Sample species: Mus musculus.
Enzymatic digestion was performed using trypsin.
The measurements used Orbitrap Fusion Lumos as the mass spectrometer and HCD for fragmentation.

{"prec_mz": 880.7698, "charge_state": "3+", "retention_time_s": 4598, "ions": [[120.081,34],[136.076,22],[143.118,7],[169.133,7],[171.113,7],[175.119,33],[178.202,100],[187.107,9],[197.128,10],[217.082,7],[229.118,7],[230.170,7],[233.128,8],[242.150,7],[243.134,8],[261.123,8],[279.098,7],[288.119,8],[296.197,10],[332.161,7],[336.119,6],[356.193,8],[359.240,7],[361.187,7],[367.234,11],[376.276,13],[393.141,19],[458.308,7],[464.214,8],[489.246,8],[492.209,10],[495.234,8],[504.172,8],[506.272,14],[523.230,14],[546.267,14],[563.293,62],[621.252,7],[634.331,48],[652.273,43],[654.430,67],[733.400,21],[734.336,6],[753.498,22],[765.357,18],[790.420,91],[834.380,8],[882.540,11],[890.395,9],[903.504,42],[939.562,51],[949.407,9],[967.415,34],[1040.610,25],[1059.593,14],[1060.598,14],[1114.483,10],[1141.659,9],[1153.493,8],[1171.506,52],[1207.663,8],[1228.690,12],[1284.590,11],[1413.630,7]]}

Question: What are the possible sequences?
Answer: GGYDVEIQNITDEFGVLGVAGPYAR
Est. probability: 0.99
Other contenders: none

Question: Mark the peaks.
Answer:
mz,ion
120.081,imm. F
136.076,imm. Y
175.119,y1
332.161,internal PYA
336.119,internal GYD
356.193,internal IQN
393.141,b4
464.214,a5
489.246,y4-NH3
492.209,b5
506.272,y4
546.267,y5-NH3
563.293,y5
621.252,b6
634.331,y6
733.400,y7
734.336,b7
790.420,y8
903.504,y9
1059.593,y11
1060.598,y11 iso1

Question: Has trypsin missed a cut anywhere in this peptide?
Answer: No, none.

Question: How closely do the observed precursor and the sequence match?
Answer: The theoretical m/z is 880.7695, which gives an error of +0.3 ppm.